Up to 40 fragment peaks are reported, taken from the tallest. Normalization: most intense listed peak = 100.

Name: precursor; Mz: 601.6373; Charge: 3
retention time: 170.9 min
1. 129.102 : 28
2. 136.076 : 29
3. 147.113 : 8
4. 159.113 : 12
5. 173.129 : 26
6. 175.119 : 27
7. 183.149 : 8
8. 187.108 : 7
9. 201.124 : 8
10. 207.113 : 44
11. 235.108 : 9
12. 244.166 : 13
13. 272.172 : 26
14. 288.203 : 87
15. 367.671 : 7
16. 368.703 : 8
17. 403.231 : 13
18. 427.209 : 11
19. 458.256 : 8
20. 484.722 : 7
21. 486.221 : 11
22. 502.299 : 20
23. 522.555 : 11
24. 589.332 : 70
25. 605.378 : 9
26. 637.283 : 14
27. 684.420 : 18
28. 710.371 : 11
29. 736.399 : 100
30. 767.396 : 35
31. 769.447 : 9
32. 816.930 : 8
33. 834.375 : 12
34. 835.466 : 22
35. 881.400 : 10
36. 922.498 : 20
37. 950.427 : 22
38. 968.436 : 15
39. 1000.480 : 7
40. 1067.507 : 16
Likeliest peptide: YSKEEPFSVFSVDIR
Match confidence: confident, 99%
Mods: none
Error: +0.8 ppm
Backbone bonds with an ion: 10 of 14
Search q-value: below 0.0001
Organism: Drosophila melanogaster
Order not shown by the fragments: Y1-E5
Fragment assignments:
* 736.399 = y6
* 288.203 = y2
* 589.332 = y5
* 207.113 = FS-28 internal
* 136.076 = imm Y
* 175.119 = y1
* 835.466 = y7
* 950.427 = b8-18
* 502.299 = y4
* 922.498 = y8
* 1067.507 = b9
* 968.436 = b8
* 637.283 = b5
* 403.231 = y3
* 159.113 = SV-28 internal
* 881.400 = b7
* 235.108 = FS internal
* 368.703 = y6(2+)
* 484.722 = b8(2+)
* 187.108 = SV internal
* 367.671 = b6(2+)

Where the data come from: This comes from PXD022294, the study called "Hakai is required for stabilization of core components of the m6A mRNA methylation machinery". The sample under study is from Drosophila melanogaster. Sample details: strain: S2R+; material: cells; genotype: control knockdown (lacZ dsRNA). Proteolytic enzyme: trypsin. MS2 spectra: HCD, acquired on Q Exactive Plus.